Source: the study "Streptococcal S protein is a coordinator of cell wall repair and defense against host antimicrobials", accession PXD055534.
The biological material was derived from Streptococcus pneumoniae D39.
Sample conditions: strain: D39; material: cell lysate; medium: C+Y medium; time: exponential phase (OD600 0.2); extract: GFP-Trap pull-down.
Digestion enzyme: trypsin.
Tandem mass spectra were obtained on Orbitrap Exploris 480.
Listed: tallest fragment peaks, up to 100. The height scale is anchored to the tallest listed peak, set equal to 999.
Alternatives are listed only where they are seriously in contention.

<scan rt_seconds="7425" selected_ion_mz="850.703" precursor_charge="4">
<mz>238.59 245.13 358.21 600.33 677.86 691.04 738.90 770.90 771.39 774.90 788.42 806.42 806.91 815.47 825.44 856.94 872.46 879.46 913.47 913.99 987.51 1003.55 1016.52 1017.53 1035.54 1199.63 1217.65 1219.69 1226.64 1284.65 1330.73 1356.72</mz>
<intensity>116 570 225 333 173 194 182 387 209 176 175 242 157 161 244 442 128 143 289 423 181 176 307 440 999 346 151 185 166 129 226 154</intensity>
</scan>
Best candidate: KDLSGVTSTQISLPFITAGEAGPLHLEM(ox)TLTR
Assignment confidence: 90%
Not ruled out: nothing close
Modifications: oxidation on M28
Calculated mass: 3398.7756 Da
Bonds covered: 13 of 31
Protein's organism: Streptococcus pneumoniae
Fragment annotation: 879.46 -> y7, 1016.52 -> y8, 1226.64 -> y10, 677.86 -> y12++, 770.90 -> y14++, 806.42 -> y15++, 856.94 -> y16++, 913.47 -> y17++, 1035.54 -> y19++, 600.33 -> b6, 788.42 -> b8, 1017.53 -> b10, 1217.65 -> b12, 1330.73 -> b13, 815.47 -> y7-CH4SO, 1219.69 -> y11-CH4SO, 738.90 -> y14-CH4SO++, 1003.55 -> y19-CH4SO++, 771.39 -> b8-NH3, 1199.63 -> b12-H2O, 245.13 -> internal PF, 358.21 -> internal LPF